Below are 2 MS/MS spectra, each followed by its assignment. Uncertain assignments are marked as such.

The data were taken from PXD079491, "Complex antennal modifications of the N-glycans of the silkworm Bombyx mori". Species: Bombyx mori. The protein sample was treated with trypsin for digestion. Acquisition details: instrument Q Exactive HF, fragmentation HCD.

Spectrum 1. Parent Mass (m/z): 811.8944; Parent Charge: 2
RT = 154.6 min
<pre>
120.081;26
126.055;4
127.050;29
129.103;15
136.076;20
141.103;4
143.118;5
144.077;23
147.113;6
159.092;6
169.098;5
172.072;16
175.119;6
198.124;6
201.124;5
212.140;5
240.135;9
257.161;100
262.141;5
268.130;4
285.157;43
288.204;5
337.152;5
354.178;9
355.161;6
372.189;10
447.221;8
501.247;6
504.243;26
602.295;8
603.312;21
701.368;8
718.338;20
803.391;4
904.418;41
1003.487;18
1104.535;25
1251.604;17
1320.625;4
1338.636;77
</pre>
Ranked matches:
- [Carbamidomethyl]-NISFTVWDVGGQDK (75%)
Neutral mass: 1621.774 Da
Explained peaks: y1 (147.113); y2 (262.141); y4 (447.221); y5 (504.243); y6 (603.312); y7 (718.338); y8 (904.418); y9 (1003.487); y10 (1104.535); y11 (1251.604); y12 (1338.636); b1 (172.072); b2 (285.157); b3 (372.189); y1-H2O (129.103); y12-H2O (1320.625); b2-NH3 (268.130); b3-H2O (354.178); b3-NH3 (355.161); b4-H2O (501.247); b5-H2O (602.295); b6-H2O (701.368); a1 (144.077); a2 (257.161); int. IS (201.124); Imm-F (120.081); Imm-W (159.092)

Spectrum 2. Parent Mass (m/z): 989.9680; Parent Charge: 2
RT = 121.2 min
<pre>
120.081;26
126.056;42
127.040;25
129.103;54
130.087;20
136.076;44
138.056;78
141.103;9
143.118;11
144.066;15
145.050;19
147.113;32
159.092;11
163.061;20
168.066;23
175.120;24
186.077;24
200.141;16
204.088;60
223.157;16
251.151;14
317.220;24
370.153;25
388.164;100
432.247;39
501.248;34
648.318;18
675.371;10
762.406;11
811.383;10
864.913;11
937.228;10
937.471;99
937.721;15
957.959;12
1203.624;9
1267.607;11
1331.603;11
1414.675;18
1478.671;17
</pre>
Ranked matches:
- SYHIFYQM[Oxidation]MSGSVN[Deamidated]GLK (70%)
- SYHIFYQMM[Oxidation]SGSVN[Deamidated]GLK (30%)
Neutral mass: 1977.921 Da
Explained peaks, taking the likeliest candidate: y1 (147.113); y3 (317.220); y4 (432.247); y7 (675.371); y8 (762.406); y12 (1331.603); y13 (1478.671); y15++ (864.913); b3 (388.164); b4 (501.248); b5 (648.318); b6 (811.383); y1-H2O (129.103); y1-NH3 (130.087); y12-CH4SO (1267.607); y13-CH4SO (1414.675); b3-H2O (370.153); prec-CH4SO++ (957.959); int. HI-CO (223.157); int. HI (251.151); Imm-F (120.081); Imm-Y (136.076)